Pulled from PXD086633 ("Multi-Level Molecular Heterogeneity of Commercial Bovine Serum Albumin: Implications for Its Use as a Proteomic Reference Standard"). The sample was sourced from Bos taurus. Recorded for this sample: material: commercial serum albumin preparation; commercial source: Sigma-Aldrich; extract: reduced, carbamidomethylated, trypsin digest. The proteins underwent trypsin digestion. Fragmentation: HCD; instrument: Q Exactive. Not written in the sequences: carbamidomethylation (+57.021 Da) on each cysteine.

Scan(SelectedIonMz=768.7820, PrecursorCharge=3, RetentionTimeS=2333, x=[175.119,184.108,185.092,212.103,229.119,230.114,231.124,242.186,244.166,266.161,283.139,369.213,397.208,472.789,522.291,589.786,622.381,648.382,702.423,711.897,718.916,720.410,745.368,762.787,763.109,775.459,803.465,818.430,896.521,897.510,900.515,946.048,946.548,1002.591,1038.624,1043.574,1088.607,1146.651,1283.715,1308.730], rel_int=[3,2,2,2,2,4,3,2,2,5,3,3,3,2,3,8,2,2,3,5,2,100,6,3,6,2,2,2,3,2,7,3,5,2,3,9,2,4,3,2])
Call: QTALVELLKHKPKATEEQLK 0.90
Modified residues: none; Calculated mass: 2303.3213 Da; Matched intensity: 23%; Bond coverage: 9 of 19; Protein match: Albumin (ALB, P02769); Taxon: Bos taurus; Stretches of unproven order: Q1-T2, E6-L7, H10-K11, P12-K13, A14-K20
Assignments: {"212.103": "b2-H2O", "230.114": "b2", "242.186": "y2-H2O", "283.139": "b3-H2O", "397.208": "b4-NH3", "522.291": "y9++", "622.381": "b11-H2O++", "718.916": "y12++", "763.109": "parent-NH3+++", "775.459": "y13++", "818.430": "y7", "896.521": "y15++", "946.048": "y16++", "946.548": "y16++ isotope", "1002.591": "y17++", "1043.574": "y9", "1308.730": "y11"}